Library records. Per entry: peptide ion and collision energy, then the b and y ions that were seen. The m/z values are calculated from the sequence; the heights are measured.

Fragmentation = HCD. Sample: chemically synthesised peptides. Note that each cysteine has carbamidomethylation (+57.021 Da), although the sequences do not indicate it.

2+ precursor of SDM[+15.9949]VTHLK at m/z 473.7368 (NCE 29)
147.113[56] y1
203.066[52] b2
260.197[39] y2
350.102[46] b3
372.707[54] y6^2
397.256[36] y3
430.221[53] y7^2
449.170[2] b4
498.303[100] y4
550.218[3] b5
597.372[87] y5
687.277[12] b6
744.407[54] y6
800.361[8] b7
859.434[8] y7

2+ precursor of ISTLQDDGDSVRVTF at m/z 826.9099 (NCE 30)
166.086[8] y1
201.123[19] b2
267.134[16] y2
302.171[28] b3
366.202[2] y3
412.219[5] y7^2
415.255[9] b4
522.303[30] y4
543.314[6] b5
619.786[9] y11^2
621.372[8] y5
644.312[6] b12^2
658.341[3] b6
676.328[7] y12^2
693.847[2] b13^2
708.404[39] y6
726.852[3] y13^2
744.370[3] b14^2
773.368[2] b7
823.431[10] y7
830.389[2] b8
880.452[51] y8
945.416[6] b9
995.479[45] y9
1110.506[100] y10
1238.565[77] y11
1287.618[5] b12
1351.649[20] y12
1386.686[2] b13
1452.697[10] y13
1539.729[9] y14

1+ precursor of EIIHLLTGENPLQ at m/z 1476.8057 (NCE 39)
147.076[5] y1
243.134[23] b2
260.160[4] y2
356.218[8] b3
357.213[10] y3
493.277[100] b4
606.361[52] b5
719.445[11] b6
820.493[2] b7
1006.557[2] b9
1120.600[2] b10